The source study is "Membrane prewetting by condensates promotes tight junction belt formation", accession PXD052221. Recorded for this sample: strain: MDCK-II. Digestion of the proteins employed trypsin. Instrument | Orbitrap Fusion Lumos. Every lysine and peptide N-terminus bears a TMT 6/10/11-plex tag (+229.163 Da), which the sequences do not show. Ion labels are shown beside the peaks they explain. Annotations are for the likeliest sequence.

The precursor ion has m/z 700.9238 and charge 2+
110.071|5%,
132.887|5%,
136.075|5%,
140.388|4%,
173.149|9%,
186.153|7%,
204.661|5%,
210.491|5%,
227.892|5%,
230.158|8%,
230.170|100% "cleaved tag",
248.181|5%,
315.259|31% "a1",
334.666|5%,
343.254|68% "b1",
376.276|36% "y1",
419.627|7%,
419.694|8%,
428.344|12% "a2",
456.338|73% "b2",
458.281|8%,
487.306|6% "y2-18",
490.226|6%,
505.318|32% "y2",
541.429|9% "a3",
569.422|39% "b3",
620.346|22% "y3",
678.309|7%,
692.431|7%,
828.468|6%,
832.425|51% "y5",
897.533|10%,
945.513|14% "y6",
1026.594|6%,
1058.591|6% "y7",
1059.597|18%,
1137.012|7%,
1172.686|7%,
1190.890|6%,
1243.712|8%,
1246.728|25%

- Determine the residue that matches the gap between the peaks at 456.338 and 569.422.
  Gap of 113.084 observed, consistent with residue mass 113.084 for leucine or isoleucine (L/I).

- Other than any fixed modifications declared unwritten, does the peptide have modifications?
  No, there is none to report.

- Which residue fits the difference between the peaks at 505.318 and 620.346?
  The separation is 115.028, consistent with aspartate (D) at residue mass 115.027.

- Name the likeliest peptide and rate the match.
  * LLLPDDEK (99%)